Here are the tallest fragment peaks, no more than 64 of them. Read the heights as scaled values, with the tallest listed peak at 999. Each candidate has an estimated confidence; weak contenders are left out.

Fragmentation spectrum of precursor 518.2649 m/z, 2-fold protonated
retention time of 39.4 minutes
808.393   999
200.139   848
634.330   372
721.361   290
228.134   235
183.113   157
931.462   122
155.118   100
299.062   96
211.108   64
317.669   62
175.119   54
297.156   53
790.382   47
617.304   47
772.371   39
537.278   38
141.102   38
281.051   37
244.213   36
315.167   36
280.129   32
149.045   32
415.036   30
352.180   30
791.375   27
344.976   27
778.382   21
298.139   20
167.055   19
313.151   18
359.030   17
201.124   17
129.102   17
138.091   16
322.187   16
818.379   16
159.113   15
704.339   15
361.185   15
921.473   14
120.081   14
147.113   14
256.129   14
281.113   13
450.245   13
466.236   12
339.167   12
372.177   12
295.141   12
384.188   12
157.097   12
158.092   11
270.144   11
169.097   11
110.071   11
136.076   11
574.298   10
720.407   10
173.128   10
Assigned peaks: 175.119 -> y1, 322.187 -> y2, 450.245 -> y3, 537.278 -> y4, 634.330 -> y5, 317.669 -> y5²⁺, 721.361 -> y6, 361.185 -> y6²⁺, 808.393 -> y7, 921.473 -> y8, 228.134 -> b2, 315.167 -> b3, 158.092 -> y1-NH3, 617.304 -> y5-NH3, 704.339 -> y6-NH3, 352.180 -> y6-H2O²⁺, 790.382 -> y7-H2O, 791.375 -> y7-NH3, 211.108 -> b2-NH3, 297.156 -> b3-H2O, 298.139 -> b3-NH3, 384.188 -> b4-H2O, 200.139 -> a2, 173.128 -> LS-CO internal, 183.113 -> LS-H2O internal, 201.124 -> LS internal, 295.141 -> PSQ-H2O internal, 313.151 -> PSQ internal, 120.081 -> F immonium
Potential peptides:
1. NLSSPSQFR (confidence 99%)
PTMs: none; Theoretical neutral mass: 1034.5145 Da; Share of listed intensity explained: 80%; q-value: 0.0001; Measured neutral mass: 1034.515 Da; Order not shown by the fragments: none

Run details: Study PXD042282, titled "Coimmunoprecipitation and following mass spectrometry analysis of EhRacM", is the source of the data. organism=Entamoeba histolytica HM-1:IMSS. Recorded for this sample: strain: HM-1:IMSS; material: trophozoites; genotype: empty vector (pEhEx-HA mock); treatment: DSP crosslinking; medium: BIS medium; extract: anti-HA co-immunoprecipitation eluate. Proteolysis was carried out with trypsin. Acquisition was done on Orbitrap Fusion Lumos.